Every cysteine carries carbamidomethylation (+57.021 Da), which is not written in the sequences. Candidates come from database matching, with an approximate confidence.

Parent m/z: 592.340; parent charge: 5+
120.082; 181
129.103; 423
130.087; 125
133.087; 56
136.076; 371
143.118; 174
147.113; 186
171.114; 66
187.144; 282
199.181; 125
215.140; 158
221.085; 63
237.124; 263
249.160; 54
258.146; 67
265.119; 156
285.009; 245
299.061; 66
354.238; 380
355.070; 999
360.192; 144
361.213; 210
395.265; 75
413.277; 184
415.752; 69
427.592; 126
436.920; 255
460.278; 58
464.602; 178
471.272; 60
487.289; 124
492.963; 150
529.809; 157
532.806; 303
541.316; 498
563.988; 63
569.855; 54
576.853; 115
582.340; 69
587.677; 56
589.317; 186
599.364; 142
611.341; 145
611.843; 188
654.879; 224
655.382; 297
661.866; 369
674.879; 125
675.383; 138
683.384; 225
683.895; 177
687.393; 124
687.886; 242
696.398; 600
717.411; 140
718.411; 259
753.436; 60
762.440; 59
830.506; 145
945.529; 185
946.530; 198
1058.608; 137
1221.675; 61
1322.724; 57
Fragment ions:
m/z 147.113: y1
m/z 460.278: y4
m/z 589.317: y5
m/z 717.411: y6
m/z 830.506: y7
m/z 415.752: y7^2
m/z 945.529: y8
m/z 1058.608: y9
m/z 529.809: y9^2
m/z 1221.675: y10
m/z 611.341: y10^2
m/z 1322.724: y11
m/z 661.866: y11^2
m/z 718.411: y12^2
m/z 541.316: b9^2
m/z 361.213: b9^3
m/z 654.879: b11^2
m/z 436.920: b11^3
m/z 129.103: y1-H2O
m/z 130.087: y1-NH3
m/z 258.146: y2-H2O
m/z 532.806: b9-NH3^2
m/z 582.340: b10-NH3^2
m/z 696.398: b12-H2O^2
m/z 753.436: b13-NH3^2
m/z 143.118: internal-AV-CO
m/z 171.114: internal-AV
m/z 187.144: internal-TL-CO
m/z 215.140: internal-TL
m/z 237.124: internal-TY-CO
m/z 265.119: internal-TY
m/z 136.076: Imm-Y
m/z 611.843: y10^2 13C
m/z 655.382: b11^2 13C
m/z 946.530: y8 13C
Best match: EARRRAVIEVQTLITYIDLKEALEK
Confidence: very high, 99%
Chemical formula: C131H225N37O40
Share of listed intensity explained: 60%
Bond coverage: 12 of 24

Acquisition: In terms of species, the sample is from Homo sapiens. The protease here was trypsin. Acquired with HCD fragmentation.